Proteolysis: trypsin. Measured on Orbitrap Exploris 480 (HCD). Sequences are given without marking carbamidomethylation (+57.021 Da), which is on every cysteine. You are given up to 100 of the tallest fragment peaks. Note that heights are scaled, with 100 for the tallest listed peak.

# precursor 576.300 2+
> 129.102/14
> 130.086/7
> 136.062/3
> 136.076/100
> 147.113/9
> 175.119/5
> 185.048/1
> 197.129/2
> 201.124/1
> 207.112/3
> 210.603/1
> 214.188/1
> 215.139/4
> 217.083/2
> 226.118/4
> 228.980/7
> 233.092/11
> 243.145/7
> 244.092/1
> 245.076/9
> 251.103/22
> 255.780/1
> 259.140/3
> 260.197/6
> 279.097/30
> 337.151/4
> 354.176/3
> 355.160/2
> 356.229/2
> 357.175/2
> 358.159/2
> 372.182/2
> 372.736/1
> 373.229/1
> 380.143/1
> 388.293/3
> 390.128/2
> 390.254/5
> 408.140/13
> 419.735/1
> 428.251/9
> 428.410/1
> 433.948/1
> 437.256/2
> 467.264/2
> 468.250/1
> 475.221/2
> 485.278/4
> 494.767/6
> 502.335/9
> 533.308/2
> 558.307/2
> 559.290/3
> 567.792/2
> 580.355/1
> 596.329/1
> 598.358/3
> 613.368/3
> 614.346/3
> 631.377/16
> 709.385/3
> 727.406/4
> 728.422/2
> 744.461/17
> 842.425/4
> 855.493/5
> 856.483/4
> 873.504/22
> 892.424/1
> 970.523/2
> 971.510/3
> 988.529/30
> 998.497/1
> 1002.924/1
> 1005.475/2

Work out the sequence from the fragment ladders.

The precursor ion at m/z 576.300 carries charge 2+, so its neutral mass is 1150.585 Da.

The y series goes from the C-terminus, and its starting value is water plus a proton (19.018):
y1 147.113: +128.095 = K
y2 260.197: +113.084 = L/I
y3 388.293: +128.096 = K
y4 502.335: +114.042 = N
y5 631.377: +129.042 = E
y6 744.461: +113.084 = L/I
y7 873.504: +129.043 = E
y8 988.529: +115.025 = D
Last y ion to whole peptide (MH+): 163.06 = Y

b ions in order from the N-terminus, measured from a proton (1.007):
b2 279.097: +278.090 = tentatively D + Y, or F + M, or M + M(+15.99), order unknown
b3 408.140: +129.043 = E

The peptide assignment is YDELENKLK, for which the calculated mass is 1150.587 Da. The steps do not tell L from I, so the letters chosen there are not shown by the ladders.

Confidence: almost certain, 99%
Matched peaks:
m/z 147.113: y1
m/z 260.197: y2
m/z 388.293: y3
m/z 502.335: y4
m/z 631.377: y5
m/z 744.461: y6
m/z 372.736: y6++
m/z 873.504: y7
m/z 437.256: y7++
m/z 988.529: y8
m/z 494.767: y8++
m/z 279.097: b2
m/z 408.140: b3
m/z 129.102: y1-H2O
m/z 130.086: y1-NH3
m/z 613.368: y5-H2O
m/z 614.346: y5-NH3
m/z 855.493: y7-H2O
m/z 856.483: y7-NH3
m/z 428.251: y7-H2O++
m/z 970.523: y8-H2O
m/z 971.510: y8-NH3
m/z 390.128: b3-H2O
m/z 251.103: a2
m/z 380.143: a3
m/z 567.792: p-NH3++
m/z 217.083: int(DE-CO)
m/z 243.145: int(NK)
m/z 244.092: int(EN)
m/z 245.076: int(DE)
m/z 356.229: int(NKL)
m/z 357.175: int(LEN)
m/z 358.159: int(DEL)
m/z 136.076: Y immonium